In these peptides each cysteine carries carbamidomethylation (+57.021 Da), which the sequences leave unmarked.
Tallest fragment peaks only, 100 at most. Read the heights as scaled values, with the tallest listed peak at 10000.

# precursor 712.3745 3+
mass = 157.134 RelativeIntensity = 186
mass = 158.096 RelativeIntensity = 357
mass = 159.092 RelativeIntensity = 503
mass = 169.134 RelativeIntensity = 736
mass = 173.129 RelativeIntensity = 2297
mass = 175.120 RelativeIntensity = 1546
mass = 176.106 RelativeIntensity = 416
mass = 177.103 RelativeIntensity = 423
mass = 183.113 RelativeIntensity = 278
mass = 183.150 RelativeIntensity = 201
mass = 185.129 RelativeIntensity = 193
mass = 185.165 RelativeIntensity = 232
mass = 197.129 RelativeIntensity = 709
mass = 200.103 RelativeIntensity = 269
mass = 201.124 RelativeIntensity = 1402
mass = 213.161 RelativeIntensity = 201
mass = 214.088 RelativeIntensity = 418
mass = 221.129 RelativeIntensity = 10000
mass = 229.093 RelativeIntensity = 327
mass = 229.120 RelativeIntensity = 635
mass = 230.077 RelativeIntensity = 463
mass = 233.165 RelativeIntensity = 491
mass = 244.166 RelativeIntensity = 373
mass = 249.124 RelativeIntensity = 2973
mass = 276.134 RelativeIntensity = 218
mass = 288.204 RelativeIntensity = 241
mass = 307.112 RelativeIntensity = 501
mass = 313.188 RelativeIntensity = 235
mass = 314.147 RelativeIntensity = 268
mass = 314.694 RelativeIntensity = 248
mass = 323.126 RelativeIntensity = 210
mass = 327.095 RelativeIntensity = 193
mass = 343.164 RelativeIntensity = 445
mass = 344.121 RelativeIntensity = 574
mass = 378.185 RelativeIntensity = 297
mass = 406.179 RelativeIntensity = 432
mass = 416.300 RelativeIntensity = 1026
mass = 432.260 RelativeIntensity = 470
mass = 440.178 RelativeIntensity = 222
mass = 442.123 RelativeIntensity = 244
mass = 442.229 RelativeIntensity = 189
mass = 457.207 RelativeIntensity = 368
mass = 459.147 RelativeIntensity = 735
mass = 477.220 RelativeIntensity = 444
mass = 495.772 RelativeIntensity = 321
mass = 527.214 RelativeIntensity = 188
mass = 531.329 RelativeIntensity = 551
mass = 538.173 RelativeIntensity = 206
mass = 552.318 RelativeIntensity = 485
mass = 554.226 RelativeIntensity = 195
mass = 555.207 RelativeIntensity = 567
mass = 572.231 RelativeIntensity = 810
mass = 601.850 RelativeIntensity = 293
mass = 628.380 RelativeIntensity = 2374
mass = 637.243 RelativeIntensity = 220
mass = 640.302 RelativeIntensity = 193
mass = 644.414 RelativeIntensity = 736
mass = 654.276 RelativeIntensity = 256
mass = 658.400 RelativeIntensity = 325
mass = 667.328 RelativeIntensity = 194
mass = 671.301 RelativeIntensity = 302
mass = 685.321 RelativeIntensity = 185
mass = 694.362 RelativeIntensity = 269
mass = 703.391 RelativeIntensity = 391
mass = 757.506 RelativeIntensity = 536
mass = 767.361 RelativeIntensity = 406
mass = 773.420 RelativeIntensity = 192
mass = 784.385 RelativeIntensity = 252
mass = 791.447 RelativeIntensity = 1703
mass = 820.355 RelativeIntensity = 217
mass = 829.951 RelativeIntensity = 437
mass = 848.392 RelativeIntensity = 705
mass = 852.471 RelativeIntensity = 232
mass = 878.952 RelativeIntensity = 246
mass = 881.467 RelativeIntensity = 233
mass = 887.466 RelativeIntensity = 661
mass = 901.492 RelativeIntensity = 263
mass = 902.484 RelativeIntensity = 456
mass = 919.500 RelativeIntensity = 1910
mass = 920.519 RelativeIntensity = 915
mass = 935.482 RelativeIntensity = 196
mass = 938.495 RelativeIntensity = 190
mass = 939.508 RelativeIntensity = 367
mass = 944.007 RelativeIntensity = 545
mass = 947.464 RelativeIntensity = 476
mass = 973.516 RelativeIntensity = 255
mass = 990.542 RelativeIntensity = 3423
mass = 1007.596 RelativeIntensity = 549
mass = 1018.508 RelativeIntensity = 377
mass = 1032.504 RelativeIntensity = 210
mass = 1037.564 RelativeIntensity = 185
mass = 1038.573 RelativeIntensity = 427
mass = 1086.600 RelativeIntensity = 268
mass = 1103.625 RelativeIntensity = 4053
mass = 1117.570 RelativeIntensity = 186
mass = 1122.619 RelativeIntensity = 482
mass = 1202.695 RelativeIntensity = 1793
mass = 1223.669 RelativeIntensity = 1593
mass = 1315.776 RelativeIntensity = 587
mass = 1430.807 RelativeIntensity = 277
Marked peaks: 175.12 is y1 +R | 288.20 is y2 +L | 416.30 is y3 +K | 531.33 is y4 +D | 628.38 is y5 +P | 314.69 is y5²⁺ | 791.45 is y6 +Y | 919.50 is y7 +Q | 990.54 is y8 +A | 495.77 is y8²⁺ | 1103.63 is y9 +L | 552.32 is y9²⁺ | 1202.70 is y10 +V | 601.85 is y10²⁺ | 1315.78 is y11 +L | 1430.81 is y12 +D | 829.95 is y14²⁺ +NN | 887.47 is y15²⁺ +D | 944.01 is y16²⁺ +L | 249.12 is b2 +TF | 820.36 is b7 | 1032.50 is b9 +LV | 901.49 is y7-H2O | 902.48 is y7-NH3 | 973.52 is y8-NH3 | 1086.60 is y9-NH3 | 878.95 is y15-NH3²⁺ | 221.13 is a2 | 157.13 is int. LA-CO | 185.13 is int. LA | 185.17 is int. LV-CO | 200.10 is int. AQ | 201.12 is int. LD-CO | 213.16 is int. LV | 229.09 is int. NN | 229.12 is int. LD | 230.08 is int. DN | 313.19 is int. LAQ | 343.16 is int. LDN | 344.12 is int. DNN | 442.23 is int. NDLV | 457.21 is int. LDNN | 459.15 is int. DNND
Likeliest peptide: TFLDNNDLVLAQYPDKLR - firm, 99%
Molecular formula: C96H151N25O30 | Monoisotopic mass: 2134.1059 Da | Cleavages seen: 15 of 17 | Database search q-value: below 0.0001 | Protein match: adenylate kinase (101736367, A0A8R2C7G5) | Protein's organism: Bombyx mori | Neutral mass: 2134.102 Da

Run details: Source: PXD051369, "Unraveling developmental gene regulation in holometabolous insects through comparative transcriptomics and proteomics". Sample origin: Bombyx mori. Experimental condition: material: whole animal; time: pupa, day 3 post-pupation; stage: pupa. Proteins were digested with trypsin. Which instrument and fragmentation? Orbitrap Exploris 480 and HCD.